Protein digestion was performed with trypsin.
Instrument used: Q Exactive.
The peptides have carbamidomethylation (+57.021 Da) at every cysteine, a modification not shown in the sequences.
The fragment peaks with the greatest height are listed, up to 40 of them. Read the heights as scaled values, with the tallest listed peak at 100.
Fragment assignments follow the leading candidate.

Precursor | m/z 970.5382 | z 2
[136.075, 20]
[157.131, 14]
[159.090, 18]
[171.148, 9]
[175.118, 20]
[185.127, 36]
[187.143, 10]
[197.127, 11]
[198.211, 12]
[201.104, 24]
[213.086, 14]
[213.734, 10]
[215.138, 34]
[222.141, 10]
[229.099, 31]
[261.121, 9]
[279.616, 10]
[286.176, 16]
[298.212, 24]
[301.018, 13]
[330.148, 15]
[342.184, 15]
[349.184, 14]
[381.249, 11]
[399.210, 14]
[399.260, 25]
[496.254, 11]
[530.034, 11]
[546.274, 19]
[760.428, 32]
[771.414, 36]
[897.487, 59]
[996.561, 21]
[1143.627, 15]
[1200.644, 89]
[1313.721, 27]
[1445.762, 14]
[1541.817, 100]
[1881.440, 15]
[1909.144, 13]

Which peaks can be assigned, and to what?
175.118 is y1, 349.184 is y3, 760.428 is y7, 897.487 is y8, 996.561 is y9, 1143.627 is y10, 1200.644 is y11, 1313.721 is y12, 1541.817 is y14, 771.414 is y14(2+), 185.127 is b2, 298.212 is b3, 399.260 is b4, 381.249 is b4-H2O, 157.131 is a2, 187.143 is internal IT-CO, 197.127 is internal IT-H2O, 201.104 is internal PM-CO, 215.138 is internal IT, 229.099 is internal PM, 286.176 is internal AIT, 330.148 is internal TPM, 342.184 is internal PMI, 546.274 is internal PMIGF

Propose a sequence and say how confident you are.
LAITPMIGFVHGQLLSSR (prob. 99%)

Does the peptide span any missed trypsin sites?
No.